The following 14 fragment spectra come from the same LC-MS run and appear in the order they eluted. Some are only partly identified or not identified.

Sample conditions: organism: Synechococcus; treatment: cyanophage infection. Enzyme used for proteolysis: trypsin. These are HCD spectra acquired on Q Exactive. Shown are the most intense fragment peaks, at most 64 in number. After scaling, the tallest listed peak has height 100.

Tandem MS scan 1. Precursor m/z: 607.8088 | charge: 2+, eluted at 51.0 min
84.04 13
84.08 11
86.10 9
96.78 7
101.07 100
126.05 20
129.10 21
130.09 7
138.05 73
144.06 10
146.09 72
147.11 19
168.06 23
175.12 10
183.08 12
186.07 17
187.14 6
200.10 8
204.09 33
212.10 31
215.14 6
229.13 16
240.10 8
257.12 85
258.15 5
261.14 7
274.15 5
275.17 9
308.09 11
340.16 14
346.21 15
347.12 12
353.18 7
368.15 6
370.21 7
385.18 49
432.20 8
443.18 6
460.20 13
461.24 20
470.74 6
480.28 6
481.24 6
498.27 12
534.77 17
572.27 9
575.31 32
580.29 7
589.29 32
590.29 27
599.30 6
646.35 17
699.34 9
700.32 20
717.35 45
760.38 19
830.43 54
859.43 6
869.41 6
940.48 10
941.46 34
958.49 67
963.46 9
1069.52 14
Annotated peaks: y1 +K at 147.11, y2 +Q at 275.17, y3 +A at 346.21, y4 +D at 461.24, y5 +Q at 589.29, y6 +Q at 717.35, y7 +I at 830.43, y8 +Q at 958.49, b2 +[Carbamidomethyl]-AQ at 257.12, b3 +Q at 385.18, b4 +I at 498.27, b7 +QQD at 869.41, y1-H2O at 129.10, y1-NH3 at 130.09, y5-NH3 at 572.27, y6-H2O at 699.34, y6-NH3 at 700.32, y8-H2O at 940.48, y8-NH3 at 941.46, y8-H2O^2 at 470.74, y9-NH3 at 1069.52, y9-H2O^2 at 534.77, b2-NH3 at 240.10, b3-NH3 at 368.15, b4-NH3 at 481.24, a1 at 101.07, a2 at 229.13, prec-NH3^2 at 599.30, int(AQ) at 200.10, int(QQI) at 370.21, imm(Q-NH3) at 84.04, imm(K-NH3) at 84.08, imm(L/I) at 86.10
Call: [Carbamidomethyl]-AQQIQQDAQK - uncertain

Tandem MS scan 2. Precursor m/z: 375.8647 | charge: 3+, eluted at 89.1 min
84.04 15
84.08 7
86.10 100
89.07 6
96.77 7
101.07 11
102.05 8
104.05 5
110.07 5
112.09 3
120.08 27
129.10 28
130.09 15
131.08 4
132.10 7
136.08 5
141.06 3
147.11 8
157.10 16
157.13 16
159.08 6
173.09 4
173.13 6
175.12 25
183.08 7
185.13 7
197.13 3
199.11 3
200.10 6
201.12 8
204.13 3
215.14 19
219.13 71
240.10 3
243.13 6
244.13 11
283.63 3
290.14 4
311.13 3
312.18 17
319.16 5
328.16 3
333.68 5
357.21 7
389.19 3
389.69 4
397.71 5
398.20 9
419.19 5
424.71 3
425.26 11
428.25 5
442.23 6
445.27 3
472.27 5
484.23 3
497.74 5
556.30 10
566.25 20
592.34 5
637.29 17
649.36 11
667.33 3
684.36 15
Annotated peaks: y1 +R at 175.12, y2 +H at 312.18, y3 +I at 425.26, y4 +M at 556.30, y5 +Q at 684.36, b2 +LE at 243.13, b4 +AQ at 442.23, y5-NH3 at 667.33, y6-NH3^2 at 398.20, y8-H2O^2 at 497.74, a2 at 215.14, int(AQQ) at 328.16, imm(E-H2O) at 84.04, imm(L/I) at 86.10, imm(Q) at 101.07, imm(E) at 102.05, imm(M) at 104.05, imm(H) at 110.07, imm(R-NH3) at 112.09
Call: LEAQQMIHR - secure
Peptide ends: one end was not made by the enzyme

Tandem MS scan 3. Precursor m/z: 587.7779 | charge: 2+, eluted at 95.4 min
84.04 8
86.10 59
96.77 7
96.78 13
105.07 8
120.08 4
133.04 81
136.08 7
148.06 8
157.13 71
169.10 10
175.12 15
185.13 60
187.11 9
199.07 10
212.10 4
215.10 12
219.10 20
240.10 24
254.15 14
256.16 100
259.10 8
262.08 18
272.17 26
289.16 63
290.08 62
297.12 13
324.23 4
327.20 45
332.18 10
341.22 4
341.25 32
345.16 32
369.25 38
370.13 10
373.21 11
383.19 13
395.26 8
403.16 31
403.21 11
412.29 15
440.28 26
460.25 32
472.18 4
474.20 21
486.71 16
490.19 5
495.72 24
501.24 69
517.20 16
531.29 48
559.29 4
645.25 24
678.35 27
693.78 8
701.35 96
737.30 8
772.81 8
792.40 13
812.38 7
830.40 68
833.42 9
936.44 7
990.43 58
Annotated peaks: none made
Call: unknown

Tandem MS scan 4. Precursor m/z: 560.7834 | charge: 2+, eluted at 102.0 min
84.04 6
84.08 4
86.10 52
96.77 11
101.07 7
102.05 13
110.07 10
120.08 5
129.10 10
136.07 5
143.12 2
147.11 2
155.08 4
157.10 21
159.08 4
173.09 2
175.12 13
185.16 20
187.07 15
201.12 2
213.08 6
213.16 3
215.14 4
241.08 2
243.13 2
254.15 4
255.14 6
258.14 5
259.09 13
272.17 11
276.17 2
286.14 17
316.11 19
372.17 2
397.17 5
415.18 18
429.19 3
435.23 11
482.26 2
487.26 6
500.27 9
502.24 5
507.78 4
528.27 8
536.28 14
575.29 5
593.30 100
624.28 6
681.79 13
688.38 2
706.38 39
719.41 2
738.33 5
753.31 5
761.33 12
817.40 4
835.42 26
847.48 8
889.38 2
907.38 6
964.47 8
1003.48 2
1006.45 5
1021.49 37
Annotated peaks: none made
Call: no confident match

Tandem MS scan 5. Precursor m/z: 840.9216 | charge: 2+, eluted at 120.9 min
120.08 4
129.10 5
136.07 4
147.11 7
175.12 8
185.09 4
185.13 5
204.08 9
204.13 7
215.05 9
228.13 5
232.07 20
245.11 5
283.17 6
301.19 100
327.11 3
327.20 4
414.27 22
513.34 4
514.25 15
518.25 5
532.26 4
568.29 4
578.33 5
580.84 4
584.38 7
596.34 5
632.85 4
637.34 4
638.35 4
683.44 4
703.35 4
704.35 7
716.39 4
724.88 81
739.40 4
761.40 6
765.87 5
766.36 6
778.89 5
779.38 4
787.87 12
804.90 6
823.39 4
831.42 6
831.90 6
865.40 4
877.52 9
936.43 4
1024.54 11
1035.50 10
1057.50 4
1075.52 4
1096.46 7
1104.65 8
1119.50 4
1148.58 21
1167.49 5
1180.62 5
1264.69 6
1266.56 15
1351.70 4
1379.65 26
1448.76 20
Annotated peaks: y1 +K at 147.11, y2 +G at 204.13, y3 +P at 301.19, y4 +L at 414.27, y5 +V at 513.34, y6 +A at 584.38, y7 +V at 683.44, y9 +GH at 877.52, y12 +GGL at 1104.65, y13 +C[Carbamidomethyl] at 1264.69, y13^2 at 632.85, y14 +S at 1351.70, y15 +P at 1448.76, y15^2 at 724.88, y16^2 +C[Carbamidomethyl] at 804.90, b2 +AC[Carbamidomethyl] at 232.07, b11 at 1096.46, b12 +A at 1167.49, b13 +V at 1266.56, b14 +L at 1379.65, y1-H2O at 129.10, y3-H2O at 283.17, a2 at 204.08, prec-H2O^2 at 831.42, prec-NH3^2 at 831.90, int(PS) at 185.09, int(GGL) at 228.13
Call: AC[Carbamidomethyl]PSC[Carbamidomethyl]GGLGHVAVLPGK as its M+1 isotope - secure

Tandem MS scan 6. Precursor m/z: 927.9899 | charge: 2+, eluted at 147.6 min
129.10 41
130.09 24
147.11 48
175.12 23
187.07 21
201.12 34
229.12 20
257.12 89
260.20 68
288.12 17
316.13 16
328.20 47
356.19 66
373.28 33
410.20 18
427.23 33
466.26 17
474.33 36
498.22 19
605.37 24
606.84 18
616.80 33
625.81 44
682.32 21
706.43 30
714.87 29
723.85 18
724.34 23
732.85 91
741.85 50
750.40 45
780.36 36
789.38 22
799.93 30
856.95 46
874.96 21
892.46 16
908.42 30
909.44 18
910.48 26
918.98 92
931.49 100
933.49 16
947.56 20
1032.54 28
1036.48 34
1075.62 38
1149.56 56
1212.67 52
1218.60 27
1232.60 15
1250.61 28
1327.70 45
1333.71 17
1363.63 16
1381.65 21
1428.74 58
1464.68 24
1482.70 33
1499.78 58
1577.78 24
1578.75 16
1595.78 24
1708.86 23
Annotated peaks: y1 +K at 147.11, y2 +L at 260.20, y3 +I at 373.28, y4 +T at 474.33, y5 +M at 605.37, y8 +QLT at 947.56, y9 +Q at 1075.62, y10 +H at 1212.67, y10^2 at 606.84, y11 +D at 1327.70, y12 +T at 1428.74, y12^2 at 714.87, y13 +A at 1499.78, y13^2 at 750.40, y14^2 +V at 799.93, y15^2 +N at 856.95, y16^2 +A at 892.46, b3 +AAN at 257.12, b4 +V at 356.19, b5 +A at 427.23, b8 +TDH at 780.36, b9 +Q at 908.42, b10 +Q at 1036.48, b11 +L at 1149.56, b12 +T at 1250.61, b12^2 at 625.81, b13 +M at 1381.65, b14 +T at 1482.70, b14^2 at 741.85, b15 +I at 1595.78, b16 +L at 1708.86, y1-H2O at 129.10, y1-NH3 at 130.09, b5-NH3 at 410.20, b12-H2O at 1232.60, b12-H2O^2 at 616.80, b13-H2O at 1363.63, b13-H2O^2 at 682.32, b14-H2O at 1464.68, b14-H2O^2 at 732.85, b15-H2O at 1577.78, b15-NH3 at 1578.75, b15-H2O^2 at 789.38, a4 at 328.20, prec-H2O^2 at 918.98, int(ATD) at 288.12
Call: AANVATDHQQLTMTILK - secure
Peptide ends: one end was not made by the enzyme

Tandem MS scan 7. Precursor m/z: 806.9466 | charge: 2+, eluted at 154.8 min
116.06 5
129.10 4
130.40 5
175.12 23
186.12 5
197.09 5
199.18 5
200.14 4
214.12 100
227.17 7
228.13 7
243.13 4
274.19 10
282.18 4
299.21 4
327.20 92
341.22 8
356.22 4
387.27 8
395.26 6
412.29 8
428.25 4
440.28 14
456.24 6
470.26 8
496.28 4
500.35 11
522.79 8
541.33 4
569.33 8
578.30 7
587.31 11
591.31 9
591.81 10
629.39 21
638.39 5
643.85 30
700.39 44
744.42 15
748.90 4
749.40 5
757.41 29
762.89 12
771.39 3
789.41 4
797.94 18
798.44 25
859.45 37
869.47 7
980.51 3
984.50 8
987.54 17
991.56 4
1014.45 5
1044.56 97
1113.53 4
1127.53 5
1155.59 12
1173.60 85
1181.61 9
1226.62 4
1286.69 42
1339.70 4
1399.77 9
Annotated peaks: none made
Call: no confident match

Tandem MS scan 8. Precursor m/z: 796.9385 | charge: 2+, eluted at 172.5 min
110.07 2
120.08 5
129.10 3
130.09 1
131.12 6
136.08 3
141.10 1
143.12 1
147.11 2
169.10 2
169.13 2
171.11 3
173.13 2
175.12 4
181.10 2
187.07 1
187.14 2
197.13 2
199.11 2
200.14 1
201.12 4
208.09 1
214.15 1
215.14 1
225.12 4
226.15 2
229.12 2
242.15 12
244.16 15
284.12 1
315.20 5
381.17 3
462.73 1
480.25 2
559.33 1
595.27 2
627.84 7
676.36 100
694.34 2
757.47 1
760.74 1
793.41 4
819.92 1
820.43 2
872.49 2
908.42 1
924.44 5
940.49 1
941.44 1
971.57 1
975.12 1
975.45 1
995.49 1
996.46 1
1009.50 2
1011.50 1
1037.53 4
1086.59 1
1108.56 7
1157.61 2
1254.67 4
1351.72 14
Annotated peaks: y1 +K at 147.11, y2 +P at 244.16, y3 +A at 315.20, y5 +MI at 559.33, y7 +VV at 757.47, y8 +D at 872.49, y10 +DV at 1086.59, y11 +A at 1157.61, y12 +P at 1254.67, y12^2 at 627.84, y13 +P at 1351.72, y13^2 at 676.36, b2 +IQ at 242.15, y1-H2O at 129.10, y1-NH3 at 130.09, y2-H2O at 226.15, b2-NH3 at 225.12, a2 at 214.15, int(PA-CO) at 141.10, int(PA) at 169.10, int(AD) at 187.07, int(PAD) at 284.12, int(PPAD) at 381.17, int(PPADV) at 480.25, int(PPADVD) at 595.27
Call: IQPPADVDVVMIAPK - secure
Peptide ends: one end was not made by the enzyme

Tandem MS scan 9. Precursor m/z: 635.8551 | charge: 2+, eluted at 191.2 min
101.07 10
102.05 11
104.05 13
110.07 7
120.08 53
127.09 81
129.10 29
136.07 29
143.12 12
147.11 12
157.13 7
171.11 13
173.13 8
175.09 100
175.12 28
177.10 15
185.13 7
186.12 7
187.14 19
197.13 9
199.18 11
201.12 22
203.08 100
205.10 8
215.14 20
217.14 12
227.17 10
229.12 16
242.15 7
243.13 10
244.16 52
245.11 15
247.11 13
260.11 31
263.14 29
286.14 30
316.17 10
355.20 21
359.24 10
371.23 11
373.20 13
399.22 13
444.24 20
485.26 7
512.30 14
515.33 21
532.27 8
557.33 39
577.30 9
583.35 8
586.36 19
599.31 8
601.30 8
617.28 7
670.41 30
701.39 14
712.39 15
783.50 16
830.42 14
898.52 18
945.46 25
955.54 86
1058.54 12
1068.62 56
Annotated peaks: y1 +K at 147.11, y2 +P at 244.16, y4 +AE at 444.24, y5 +L at 557.33, y6 +I at 670.41, y7 +L at 783.50, y8 +D at 898.52, y9 +G at 955.54, y10 +L at 1068.62, b2 +AM at 203.08, b3 +L at 316.17, b6 +GDL at 601.30, y1-H2O at 129.10, y3-H2O at 355.20, a2 at 175.09, int(LG-CO) at 143.12, int(LA-CO) at 157.13, int(LG) at 171.11, int(LA) at 185.13, int(LI-CO) at 199.18, int(DL-CO) at 201.12, int(LI) at 227.17, int(DL) at 229.12, int(LGD) at 286.14, int(LGDL) at 399.22, imm(E) at 102.05, imm(M) at 104.05
Call: AMLGDLILAEPK - outside chance; or AMLGDIIIAEPK - outside chance; or AMLGDLIIAEPK - outside chance

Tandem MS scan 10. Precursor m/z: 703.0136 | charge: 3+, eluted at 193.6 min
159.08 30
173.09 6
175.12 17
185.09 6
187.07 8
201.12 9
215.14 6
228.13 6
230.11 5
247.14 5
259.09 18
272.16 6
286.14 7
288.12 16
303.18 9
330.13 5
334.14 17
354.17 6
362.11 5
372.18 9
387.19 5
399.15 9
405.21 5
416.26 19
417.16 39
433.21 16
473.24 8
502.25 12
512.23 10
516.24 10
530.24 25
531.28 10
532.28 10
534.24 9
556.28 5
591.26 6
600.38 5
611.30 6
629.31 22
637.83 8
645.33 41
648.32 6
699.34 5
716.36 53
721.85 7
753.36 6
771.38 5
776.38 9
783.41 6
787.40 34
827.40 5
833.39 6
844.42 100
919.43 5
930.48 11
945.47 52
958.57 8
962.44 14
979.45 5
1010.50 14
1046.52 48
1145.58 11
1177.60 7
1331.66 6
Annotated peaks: none made
Call: no peptide assigned

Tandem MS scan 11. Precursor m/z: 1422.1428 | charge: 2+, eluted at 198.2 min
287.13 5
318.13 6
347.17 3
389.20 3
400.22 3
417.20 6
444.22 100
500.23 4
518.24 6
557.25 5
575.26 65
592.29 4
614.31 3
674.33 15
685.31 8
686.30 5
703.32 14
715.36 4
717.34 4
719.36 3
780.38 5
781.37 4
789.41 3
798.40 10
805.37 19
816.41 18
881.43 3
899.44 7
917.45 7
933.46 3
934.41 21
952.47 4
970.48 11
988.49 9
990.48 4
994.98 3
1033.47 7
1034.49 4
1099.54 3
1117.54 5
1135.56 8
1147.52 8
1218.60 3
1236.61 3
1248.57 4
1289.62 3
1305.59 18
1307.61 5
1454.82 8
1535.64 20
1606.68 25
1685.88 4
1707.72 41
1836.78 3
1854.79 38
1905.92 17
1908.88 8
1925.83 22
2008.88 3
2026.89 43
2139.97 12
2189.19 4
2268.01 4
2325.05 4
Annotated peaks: y3 +GDR at 347.17, y4 +P at 444.22, y6 +VM at 674.33, y7 +M at 805.37, y8 +E at 934.41, y9 +V at 1033.47, y10 +N at 1147.52, y11 +T at 1248.57, y12 +G at 1305.59, y14 +DD at 1535.64, y15 +A at 1606.68, y16 +T at 1707.72, y17 +F at 1854.79, y18 +A at 1925.83, y19 +T at 2026.89, y20 +I at 2139.97, y22 +GQ at 2325.05, b3 +TTD at 318.13, b4 +V at 417.20, b5 +T at 518.24, b7 +GQ at 703.32, b8 +I at 816.41, b9 +T at 917.45, b10 +A at 988.49, b11 +F at 1135.56, b12 +T at 1236.61, b19 at 1908.88, b22 +EMV at 2268.01, y17-H2O at 1836.78, y19-H2O at 2008.88, b5-H2O at 500.23, b6-H2O at 557.25, b7-H2O at 685.31, b8-H2O at 798.40, b9-H2O at 899.44, b10-H2O at 970.48, b11-H2O at 1117.54, b12-H2O at 1218.60, b13-H2O at 1289.62, a4 at 389.20, int(TGQ) at 287.13, int(TGQI) at 400.22
Call: TTDVTGQITAFTADDGTNVEMVMPGDR as its M+1 isotope - secure

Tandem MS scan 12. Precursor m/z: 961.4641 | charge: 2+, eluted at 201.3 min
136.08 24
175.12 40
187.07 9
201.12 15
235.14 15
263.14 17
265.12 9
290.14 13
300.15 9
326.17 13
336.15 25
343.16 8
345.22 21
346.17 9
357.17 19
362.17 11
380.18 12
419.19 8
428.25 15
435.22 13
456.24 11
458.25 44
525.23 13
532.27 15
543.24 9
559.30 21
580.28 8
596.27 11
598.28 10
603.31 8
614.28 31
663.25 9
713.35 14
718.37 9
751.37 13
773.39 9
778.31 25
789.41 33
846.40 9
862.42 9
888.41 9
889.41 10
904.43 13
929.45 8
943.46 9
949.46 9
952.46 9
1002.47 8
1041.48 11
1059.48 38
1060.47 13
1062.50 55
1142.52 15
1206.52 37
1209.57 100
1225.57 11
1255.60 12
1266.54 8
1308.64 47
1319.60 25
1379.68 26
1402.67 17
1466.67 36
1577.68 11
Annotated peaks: y1 +R at 175.12, y3 +PW at 458.25, y4 +T at 559.30, y6 +DV at 773.39, y7 +N[Deamidated] at 888.41, y9 +GN at 1059.48, y10 +M[Oxidation] at 1206.52, y11 +L at 1319.60, y12 +F at 1466.67, b2 +GE at 187.07, b3 +L at 300.15, b4 +G at 357.17, b5 +V at 456.24, b6 +F at 603.31, y9-H2O at 1041.48, y10-CH4SO at 1142.52, y11-CH4SO at 1255.60, y12-CH4SO at 1402.67, a5 at 428.25, prec-CH4SO^2 at 929.45, prec-H2O^2 at 952.46
Call: GELGVFLM[Oxidation]GNN[Deamidated]DVTPWR - uncertain; or GELGVFIM[Oxidation]GNN[Deamidated]DVTPWR - uncertain

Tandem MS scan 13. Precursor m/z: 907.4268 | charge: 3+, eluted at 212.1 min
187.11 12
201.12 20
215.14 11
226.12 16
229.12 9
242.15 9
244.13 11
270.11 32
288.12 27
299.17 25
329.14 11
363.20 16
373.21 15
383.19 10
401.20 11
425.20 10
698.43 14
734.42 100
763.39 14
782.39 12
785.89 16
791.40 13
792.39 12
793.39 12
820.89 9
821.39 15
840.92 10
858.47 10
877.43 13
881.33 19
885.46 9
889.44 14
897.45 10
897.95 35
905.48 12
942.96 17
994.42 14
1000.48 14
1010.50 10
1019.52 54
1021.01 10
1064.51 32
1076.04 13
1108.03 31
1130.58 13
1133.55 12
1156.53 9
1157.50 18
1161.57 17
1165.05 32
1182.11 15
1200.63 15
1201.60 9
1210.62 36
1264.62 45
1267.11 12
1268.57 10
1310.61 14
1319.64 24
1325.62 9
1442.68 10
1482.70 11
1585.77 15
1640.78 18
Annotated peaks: y6 at 792.39, y7 +L at 905.48, y10 +PFD at 1264.62, y14^2 at 885.46, y16^2 +DD at 1000.48, y18^2 +GA at 1064.51, y19^2 +S at 1108.03, y20^2 +N at 1165.05, y22^2 +GF at 1267.11, y23^2 +S at 1310.61, b2 +VS at 187.11, b3 +G at 244.13, y10-CH4SO at 1200.63, y20-NH3^2 at 1156.53, b3-H2O at 226.12, y6+i at 793.39
Call: VSGFNSGADDYLTKPFDLEELM[Oxidation]VR as its M+1 isotope - probable; or VSGFN[Deamidated]SGADDYLTKPFDLEELM[Oxidation]VR - outside chance

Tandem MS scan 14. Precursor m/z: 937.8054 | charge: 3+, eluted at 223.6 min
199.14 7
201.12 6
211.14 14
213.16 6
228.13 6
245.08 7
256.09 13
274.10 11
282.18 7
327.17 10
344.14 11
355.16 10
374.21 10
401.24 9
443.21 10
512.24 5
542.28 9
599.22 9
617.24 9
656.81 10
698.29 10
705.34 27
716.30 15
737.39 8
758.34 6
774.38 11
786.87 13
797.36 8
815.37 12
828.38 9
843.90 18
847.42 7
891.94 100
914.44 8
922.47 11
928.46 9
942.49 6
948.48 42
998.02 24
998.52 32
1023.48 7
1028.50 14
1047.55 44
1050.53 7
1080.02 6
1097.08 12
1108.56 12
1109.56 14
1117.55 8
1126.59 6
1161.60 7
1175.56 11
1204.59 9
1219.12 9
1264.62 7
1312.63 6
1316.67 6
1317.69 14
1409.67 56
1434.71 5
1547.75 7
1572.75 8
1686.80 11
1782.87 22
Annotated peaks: y8 at 828.38, y11 +FSI at 1175.56, y12 +H at 1312.63, y12^2 at 656.81, y13 +P at 1409.67, y13^2 at 705.34, y14 +Y at 1572.75, y14^2 at 786.87, y17^2 +LPL at 948.48, y18^2 +V at 998.02, y19^2 +V at 1047.55, y20^2 +V at 1097.08, b10 at 1028.50, b16 at 1782.87, b16^2 at 891.94, int(VV) at 199.14, int(SI) at 201.12, int(LP) at 211.14, int(VL) at 213.16, int(QV) at 228.13, int(PLY) at 374.21, y18^2+i at 998.52
Call: ADGMDQVVVLPLYPHFSISTSGSSFR as its M+1 isotope - uncertain; or ADGMDQ[Deamidated]VVVLPLYPHFSISTSGSSFR - outside chance